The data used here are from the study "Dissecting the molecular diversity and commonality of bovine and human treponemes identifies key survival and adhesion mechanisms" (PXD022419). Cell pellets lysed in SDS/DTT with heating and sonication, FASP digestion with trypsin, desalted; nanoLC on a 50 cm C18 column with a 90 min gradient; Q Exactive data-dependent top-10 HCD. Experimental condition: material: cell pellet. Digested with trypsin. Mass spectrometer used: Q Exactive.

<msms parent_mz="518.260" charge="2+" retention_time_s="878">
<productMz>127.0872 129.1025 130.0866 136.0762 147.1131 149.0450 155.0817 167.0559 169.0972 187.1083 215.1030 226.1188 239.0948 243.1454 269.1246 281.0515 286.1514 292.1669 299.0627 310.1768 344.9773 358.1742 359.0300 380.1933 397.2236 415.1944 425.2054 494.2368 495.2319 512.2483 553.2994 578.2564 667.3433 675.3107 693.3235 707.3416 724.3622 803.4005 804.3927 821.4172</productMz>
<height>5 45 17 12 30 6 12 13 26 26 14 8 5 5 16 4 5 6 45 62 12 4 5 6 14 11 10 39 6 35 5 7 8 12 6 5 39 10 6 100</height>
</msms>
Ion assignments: 147.1131 y1 +K; 310.1768 y2 +Y; 425.2054 y3 +D; 553.2994 y4 +K; 667.3433 y5 +N; 724.3622 y6 +G; 821.4172 y7 +P; 215.1030 b2 +VD; 129.1025 y1-H2O; 130.0866 y1-NH3; 292.1669 y2-H2O; 707.3416 y6-NH3; 803.4005 y7-H2O; 804.3927 y7-NH3; 187.1083 a2; 127.0872 internal-PG-CO; 155.0817 internal-PG; 243.1454 internal-NK; 269.1246 internal-PGN; 358.1742 internal-NKD; 397.2236 internal-PGNK; 415.1944 internal-GNKD; 512.2483 internal-PGNKD; 675.3107 internal-PGNKDY; 136.0762 imm. Y
Proposed sequence: VDPGNKDYK
Est. probability: 99%
Modified residues: none
Formula: C45H70N12O16
Intensity explained: 72%
Backbone bonds with an ion: 7 of 8
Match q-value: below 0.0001
Neutral mass: 1034.505 Da